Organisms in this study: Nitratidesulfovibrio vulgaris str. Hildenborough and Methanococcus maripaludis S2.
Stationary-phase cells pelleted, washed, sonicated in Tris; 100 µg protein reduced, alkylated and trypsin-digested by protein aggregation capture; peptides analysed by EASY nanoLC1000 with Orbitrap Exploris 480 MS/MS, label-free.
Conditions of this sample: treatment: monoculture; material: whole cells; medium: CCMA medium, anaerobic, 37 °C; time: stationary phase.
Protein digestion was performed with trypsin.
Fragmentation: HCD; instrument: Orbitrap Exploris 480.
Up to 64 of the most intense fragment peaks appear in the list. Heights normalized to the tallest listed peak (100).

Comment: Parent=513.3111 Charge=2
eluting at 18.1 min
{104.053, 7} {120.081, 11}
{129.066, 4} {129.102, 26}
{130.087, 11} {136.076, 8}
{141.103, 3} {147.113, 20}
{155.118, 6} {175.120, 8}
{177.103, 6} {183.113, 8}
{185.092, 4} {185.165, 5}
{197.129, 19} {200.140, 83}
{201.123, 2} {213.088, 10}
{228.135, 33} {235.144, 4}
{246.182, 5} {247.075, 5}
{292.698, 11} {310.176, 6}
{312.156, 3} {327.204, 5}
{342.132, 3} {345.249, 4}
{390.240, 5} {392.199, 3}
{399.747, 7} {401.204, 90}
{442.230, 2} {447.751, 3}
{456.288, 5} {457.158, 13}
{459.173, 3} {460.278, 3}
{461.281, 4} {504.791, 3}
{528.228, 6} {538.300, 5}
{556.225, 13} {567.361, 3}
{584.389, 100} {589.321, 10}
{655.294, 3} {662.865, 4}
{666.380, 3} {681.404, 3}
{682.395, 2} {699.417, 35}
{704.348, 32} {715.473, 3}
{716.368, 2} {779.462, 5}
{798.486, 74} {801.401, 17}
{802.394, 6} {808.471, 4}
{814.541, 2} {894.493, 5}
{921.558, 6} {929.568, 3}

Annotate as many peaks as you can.
- 175.120: y1
- 185.092: int(DP-CO)
- 200.140: a2
- 213.088: int(DP)
- 228.135: b2
- 292.698: y5++
- 310.176: b3-NH3
- 312.156: int(VDP)
- 327.204: b3
- 399.747: y7++
- 442.230: b4
- 456.288: y8++
- 504.791: prec-NH3++
- 567.361: y5-NH3
- 584.389: y5
- 681.404: y6-H2O
- 682.395: y6-NH3
- 699.417: y6
- 798.486: y7

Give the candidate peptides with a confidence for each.
1. NIVDPLAKR, 0.99

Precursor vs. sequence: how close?
Theoretical m/z = 513.3087, thus error = +4.6 ppm.